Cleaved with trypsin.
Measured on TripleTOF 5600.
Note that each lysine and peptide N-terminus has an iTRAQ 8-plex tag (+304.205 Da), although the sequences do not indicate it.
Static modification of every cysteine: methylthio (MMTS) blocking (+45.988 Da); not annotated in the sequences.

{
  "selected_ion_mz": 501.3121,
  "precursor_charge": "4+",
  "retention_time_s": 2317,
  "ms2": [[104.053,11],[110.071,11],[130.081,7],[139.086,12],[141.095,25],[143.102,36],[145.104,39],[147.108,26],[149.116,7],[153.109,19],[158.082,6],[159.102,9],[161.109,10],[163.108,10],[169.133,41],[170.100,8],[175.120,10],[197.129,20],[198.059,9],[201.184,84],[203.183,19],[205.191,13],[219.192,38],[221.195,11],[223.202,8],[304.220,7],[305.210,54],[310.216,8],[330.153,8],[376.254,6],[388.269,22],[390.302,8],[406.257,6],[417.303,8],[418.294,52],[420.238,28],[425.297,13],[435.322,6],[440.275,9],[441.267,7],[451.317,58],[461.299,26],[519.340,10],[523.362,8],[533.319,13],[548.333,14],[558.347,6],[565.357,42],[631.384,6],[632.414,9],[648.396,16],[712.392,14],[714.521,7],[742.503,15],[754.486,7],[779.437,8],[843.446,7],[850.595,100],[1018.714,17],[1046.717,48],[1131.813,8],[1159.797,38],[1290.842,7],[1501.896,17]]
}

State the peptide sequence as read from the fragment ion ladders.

The precursor at m/z 501.3121 with charge 4+ has a neutral mass of 2001.219 Da.

y ions: C-terminus first, starting mass water plus a proton (19.018):
y1 451.317: +432.299 = K(+304.21)
y2 565.357: +114.040 = N
y3 712.392: +147.035 = M(+15.99)
y4 843.446: +131.054 = M
Delta (MH+ - last y): 1158.78 = a gap of unknown composition

Here is the b series, read from the N-terminus and starting from a proton (1.007):
b1 418.294: +417.287 = L/I with the terminal +304.21
b2 850.595: +432.301 = K(+304.21)
b4 1046.717: +196.122 = a gap that fits P + V (order open)
b5 1159.797: +113.080 = L/I
b6 1290.842: +131.045 = M
Last b -> MH+ - H2O (whole peptide): 693.37 = a gap of unknown composition

These steps get as far as LK{196.122}LMM(+15.99)NK, leaving the gaps open. Each L may be isoleucine.

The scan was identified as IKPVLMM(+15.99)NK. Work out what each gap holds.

PV weighs 196.121, for the gap of 196.122.
The whole peptide comes to 2001.225 Da, against 2001.219 measured.

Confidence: 99%
Peak identities: y1 451.317, y2 565.357, y3 712.392, y4 843.446, b1 418.294, b2 850.595, b4 1046.717, b5 1159.797, b6 1290.842, y2-NH3 548.333, y3-CH4SO 648.396, y4-CH4SO 779.437, a1 390.302, a4 1018.714, Imm-M 104.053, cleaved tag 305.210